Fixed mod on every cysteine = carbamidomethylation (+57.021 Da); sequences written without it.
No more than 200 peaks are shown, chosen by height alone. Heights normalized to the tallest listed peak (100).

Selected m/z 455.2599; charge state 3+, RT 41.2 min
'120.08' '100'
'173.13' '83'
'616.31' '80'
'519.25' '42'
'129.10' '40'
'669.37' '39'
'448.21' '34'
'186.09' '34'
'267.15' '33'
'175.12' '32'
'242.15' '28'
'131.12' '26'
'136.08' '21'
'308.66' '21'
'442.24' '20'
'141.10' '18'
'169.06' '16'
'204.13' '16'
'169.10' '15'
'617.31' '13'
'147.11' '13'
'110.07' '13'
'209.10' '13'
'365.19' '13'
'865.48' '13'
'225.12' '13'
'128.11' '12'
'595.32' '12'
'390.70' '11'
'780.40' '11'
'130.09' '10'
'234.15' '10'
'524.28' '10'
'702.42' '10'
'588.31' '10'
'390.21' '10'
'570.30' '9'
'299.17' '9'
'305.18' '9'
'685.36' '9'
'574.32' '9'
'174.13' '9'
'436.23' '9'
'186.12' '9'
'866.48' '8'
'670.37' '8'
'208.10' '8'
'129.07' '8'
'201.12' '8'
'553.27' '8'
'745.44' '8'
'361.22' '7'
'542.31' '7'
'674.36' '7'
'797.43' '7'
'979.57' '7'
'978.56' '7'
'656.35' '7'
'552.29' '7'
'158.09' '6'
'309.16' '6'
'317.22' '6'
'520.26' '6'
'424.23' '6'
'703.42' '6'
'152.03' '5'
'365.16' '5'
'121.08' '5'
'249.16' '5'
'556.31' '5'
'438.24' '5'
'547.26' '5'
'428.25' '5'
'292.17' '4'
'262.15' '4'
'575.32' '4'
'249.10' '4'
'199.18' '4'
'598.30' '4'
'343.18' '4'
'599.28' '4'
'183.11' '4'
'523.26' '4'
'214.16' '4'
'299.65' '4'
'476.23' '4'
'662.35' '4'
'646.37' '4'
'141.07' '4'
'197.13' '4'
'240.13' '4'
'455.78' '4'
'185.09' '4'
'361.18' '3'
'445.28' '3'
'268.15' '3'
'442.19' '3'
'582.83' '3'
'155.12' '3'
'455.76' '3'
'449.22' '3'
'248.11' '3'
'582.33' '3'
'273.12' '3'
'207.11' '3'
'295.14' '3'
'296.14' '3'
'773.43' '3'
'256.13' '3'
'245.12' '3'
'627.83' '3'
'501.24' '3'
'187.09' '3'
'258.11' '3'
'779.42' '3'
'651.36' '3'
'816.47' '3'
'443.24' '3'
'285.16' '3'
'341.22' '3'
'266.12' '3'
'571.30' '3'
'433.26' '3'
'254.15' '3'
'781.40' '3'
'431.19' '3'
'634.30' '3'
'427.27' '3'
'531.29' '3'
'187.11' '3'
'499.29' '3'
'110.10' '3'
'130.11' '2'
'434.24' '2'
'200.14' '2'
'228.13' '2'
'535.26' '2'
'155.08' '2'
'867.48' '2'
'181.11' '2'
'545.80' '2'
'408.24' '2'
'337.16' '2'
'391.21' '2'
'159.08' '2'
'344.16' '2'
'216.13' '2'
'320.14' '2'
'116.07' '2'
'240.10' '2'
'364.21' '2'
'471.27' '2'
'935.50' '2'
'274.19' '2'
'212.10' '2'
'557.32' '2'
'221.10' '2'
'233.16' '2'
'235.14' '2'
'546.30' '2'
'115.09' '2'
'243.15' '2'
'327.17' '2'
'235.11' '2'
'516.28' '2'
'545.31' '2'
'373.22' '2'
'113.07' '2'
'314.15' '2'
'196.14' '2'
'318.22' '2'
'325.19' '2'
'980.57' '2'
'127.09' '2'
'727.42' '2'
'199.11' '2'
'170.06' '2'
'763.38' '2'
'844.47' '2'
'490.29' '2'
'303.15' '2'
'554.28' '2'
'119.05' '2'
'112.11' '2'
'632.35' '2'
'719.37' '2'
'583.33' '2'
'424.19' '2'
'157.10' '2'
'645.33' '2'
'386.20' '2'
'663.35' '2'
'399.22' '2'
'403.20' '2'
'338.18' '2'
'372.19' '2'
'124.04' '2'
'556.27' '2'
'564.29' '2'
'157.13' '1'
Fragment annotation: y1-H2O (129.10), y1-NH3 (130.09), y1-H2O iso1 (130.11), imm Y (136.08), y1 (147.11), a2 (173.13), a2 iso1 (174.13), b2-H2O (183.11), y2-H2O (186.12), y2-NH3 (187.11), b2 (201.12), y2 (204.13), b3-H2O (240.13), y3 (317.22), y3 iso1 (318.22), b4 (386.20), y4-H2O (427.27), y4-NH3 (428.25), y4 (445.28), b5 (499.29), y5-H2O (556.31), y5-H2O iso1 (557.32), y5 (574.32), y5 iso1 (575.32), y10++ (582.33), y10++ iso1 (582.83), y10++ iso2 (583.33), b6-NH3 (645.33), b6 (662.35), b6 iso1 (663.35), y6 (702.42), y6 iso1 (703.42), y7 (865.48), y7 iso1 (866.48), y7 iso2 (867.48), y8 (978.56), y8 iso1 (979.57), y8 iso2 (980.57)
Likeliest peptide: TVGQLYKEQLGK, 0.99
Mods: none; Explained intensity: 23%; Bonds covered: 9 of 11; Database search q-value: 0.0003; Source protein: Myosin-11 (Myh11, O08638); Order not fixed by the main ion series: T1-V2, G3-Q4
Likely co-fragmented peptide: FFPASADR/2 at m/z 455.73, with y1 (175.12), b2 (295.14), y3 (361.18), y4 (448.21), y5 (519.25), y6 (616.31), y7 (763.38)

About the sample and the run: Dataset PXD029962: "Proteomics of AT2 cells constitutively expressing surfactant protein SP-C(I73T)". The sample was taken from Mus musculus. Experimental condition: strain: C57BL/6J; material: isolated lung alveolar type 2 cells; genotype: Sftpc I73T knock-in (I73T/CreERT). Protein digestion was performed with trypsin. How were the spectra acquired? On Q Exactive HF, using HCD.